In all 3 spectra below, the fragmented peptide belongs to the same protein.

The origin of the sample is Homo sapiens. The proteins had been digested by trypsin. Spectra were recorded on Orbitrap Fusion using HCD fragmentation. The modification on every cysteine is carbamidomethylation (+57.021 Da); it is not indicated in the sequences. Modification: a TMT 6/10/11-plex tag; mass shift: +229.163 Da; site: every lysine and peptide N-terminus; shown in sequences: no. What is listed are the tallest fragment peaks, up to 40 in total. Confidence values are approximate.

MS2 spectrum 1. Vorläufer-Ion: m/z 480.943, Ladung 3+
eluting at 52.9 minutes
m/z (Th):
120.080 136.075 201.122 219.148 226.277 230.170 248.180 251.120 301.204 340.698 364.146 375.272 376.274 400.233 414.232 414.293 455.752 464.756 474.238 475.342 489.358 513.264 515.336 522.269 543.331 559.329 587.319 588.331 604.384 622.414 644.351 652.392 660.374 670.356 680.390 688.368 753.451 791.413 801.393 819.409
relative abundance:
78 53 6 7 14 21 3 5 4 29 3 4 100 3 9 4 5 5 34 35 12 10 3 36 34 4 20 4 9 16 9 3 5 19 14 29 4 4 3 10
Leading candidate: EDLTMFVK
Match probability: 99%
Matched peaks:
| m/z | ion |
|---|---|
| 376.274 | y1 |
| 120.080 | immonium F |
| 475.342 | y2 |
| 474.238 | b2 |
| 688.368 | b4 |
| 230.170 | tag ion |
| 587.319 | b3 |
| 670.356 | b4-H2O |
| 622.414 | y3 |
| 819.409 | b5 |
| 660.374 | a4 |
| 559.329 | a3 |
| 753.451 | y4 |
| 791.413 | a5 |
| 801.393 | b5-H2O |

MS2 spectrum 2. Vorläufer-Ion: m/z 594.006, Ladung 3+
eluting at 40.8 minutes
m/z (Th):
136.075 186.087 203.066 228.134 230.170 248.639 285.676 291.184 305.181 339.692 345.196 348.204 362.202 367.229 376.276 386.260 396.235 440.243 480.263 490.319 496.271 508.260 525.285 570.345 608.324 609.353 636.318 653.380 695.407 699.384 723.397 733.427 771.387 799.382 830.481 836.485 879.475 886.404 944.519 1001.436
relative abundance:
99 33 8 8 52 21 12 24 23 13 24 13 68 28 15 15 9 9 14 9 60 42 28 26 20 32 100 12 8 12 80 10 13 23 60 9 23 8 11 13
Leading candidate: HELNINPKDEL
Match probability: 99%
Matched peaks:
| m/z | ion |
|---|---|
| 723.397 | b4 |
| 362.202 | b4^2 |
| 830.481 | y5 |
| 496.271 | b2 |
| 230.170 | tag ion |
| 609.353 | b3 |
| 367.229 | b1 |
| 570.345 | int(PKD) |
| 305.181 | b3^2 |
| 248.639 | b2^2 |
| 699.384 | int(PKDE) |
| 944.519 | y6 |
| 733.427 | y4 |
| 836.485 | b5 |
| 695.407 | a4 |

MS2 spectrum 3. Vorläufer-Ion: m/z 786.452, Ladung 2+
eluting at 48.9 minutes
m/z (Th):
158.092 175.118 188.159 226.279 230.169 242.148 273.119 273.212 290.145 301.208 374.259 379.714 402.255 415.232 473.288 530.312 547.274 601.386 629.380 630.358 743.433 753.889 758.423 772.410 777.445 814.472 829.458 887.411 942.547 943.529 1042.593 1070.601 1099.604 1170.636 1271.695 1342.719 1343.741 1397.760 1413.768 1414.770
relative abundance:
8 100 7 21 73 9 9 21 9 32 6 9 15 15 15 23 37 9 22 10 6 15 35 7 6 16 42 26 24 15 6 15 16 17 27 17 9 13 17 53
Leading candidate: ATAGVEALQLVDR
Match probability: 99%
Matched peaks:
| m/z | ion |
|---|---|
| 175.118 | y1 |
| 230.169 | tag ion |
| 829.458 | b7 |
| 758.423 | b6 |
| 301.208 | b1 |
| 1271.695 | y12 |
| 942.547 | b8 |
| 530.312 | b4 |
| 629.380 | b5 |
| 273.212 | a1 |
| 1170.636 | y11 |
| 814.472 | y7 |
| 1099.604 | y10 |
| 943.529 | y8 |
| 1070.601 | b9 |
| 402.255 | b2 |
| 473.288 | b3 |
| 1397.760 | b12 |
| 630.358 | y5 |
| 242.148 | int(LQ) |
| 290.145 | y2 |
| 601.386 | a5 |
| 273.119 | y2-NH3 |
| 158.092 | y1-NH3 |
| 777.445 | prec-H2O^2 |
| 374.259 | a2 |
| 743.433 | y6 |
| 1042.593 | y9 |

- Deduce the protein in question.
  Prolyl 3-hydroxylase 2 (P3H2, Q8IVL5).

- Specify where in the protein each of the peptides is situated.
  ATAGVEALQLVDR (193-205), EDLTMFVK (366-373), HELNINPKDEL (698-708).

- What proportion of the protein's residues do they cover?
  The coverage comes to 32 of 708 residues, or 5%.